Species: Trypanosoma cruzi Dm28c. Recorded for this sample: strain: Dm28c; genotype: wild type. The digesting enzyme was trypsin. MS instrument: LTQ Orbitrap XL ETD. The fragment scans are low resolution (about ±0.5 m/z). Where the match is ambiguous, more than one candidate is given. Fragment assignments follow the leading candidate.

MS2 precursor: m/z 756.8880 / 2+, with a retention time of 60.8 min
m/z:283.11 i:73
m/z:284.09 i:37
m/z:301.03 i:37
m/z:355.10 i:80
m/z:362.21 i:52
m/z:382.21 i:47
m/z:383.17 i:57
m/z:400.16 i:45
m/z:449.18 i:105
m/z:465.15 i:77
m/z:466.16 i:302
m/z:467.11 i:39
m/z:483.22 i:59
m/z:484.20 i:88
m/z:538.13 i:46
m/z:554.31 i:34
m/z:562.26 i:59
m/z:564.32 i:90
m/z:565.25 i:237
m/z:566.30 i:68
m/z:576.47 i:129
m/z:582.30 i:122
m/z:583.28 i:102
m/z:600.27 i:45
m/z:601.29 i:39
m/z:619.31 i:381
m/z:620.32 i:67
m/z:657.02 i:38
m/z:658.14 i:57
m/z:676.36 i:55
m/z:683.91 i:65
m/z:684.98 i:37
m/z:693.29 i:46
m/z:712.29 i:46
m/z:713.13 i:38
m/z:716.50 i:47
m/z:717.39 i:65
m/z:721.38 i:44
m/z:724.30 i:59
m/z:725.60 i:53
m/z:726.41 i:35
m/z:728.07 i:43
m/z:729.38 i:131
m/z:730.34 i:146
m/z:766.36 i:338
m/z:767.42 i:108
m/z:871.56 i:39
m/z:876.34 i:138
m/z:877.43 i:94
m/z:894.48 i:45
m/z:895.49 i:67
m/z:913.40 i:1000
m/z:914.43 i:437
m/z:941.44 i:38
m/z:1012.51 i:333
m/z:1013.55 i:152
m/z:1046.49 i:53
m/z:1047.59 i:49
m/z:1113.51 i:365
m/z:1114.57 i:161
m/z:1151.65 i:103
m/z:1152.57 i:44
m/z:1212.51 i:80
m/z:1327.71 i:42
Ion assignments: {"362.21": "y4", "449.18": "y5 +S", "562.26": "y6 +L", "619.31": "y7 +G", "766.36": "y8 +F", "913.40": "y9 +F", "1012.51": "y10 +V", "1113.51": "y11 +T", "1327.71": "y13 +DV", "301.03": "b3 +QGD", "400.16": "b4 +V", "600.27": "b6 +TV", "894.48": "b8 +FF", "1151.65": "b11 +GLS", "895.49": "y9-H2O", "283.11": "b3-H2O", "382.21": "b4-H2O", "383.17": "b4-NH3", "483.22": "b5-H2O", "484.20": "b5-NH3", "582.30": "b6-H2O", "729.38": "b7-H2O", "730.34": "b7-NH3", "876.34": "b8-H2O", "1046.49": "b10-H2O", "620.32": "y7+i", "767.42": "y8+i", "877.43": "b8-H2O+i", "914.43": "y9+i", "1013.55": "y10+i", "1114.57": "y11+i", "1152.57": "b11+i"}
Peptide candidates:
1. QGDVTVFFGLSGTGK, 99%
Molecular formula: C68H105N17O22
Precursor error: -0.4 ppm
Bond coverage: 10 of 14
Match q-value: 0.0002
Order not fixed by the main ion series: Q1-G2, G12-K15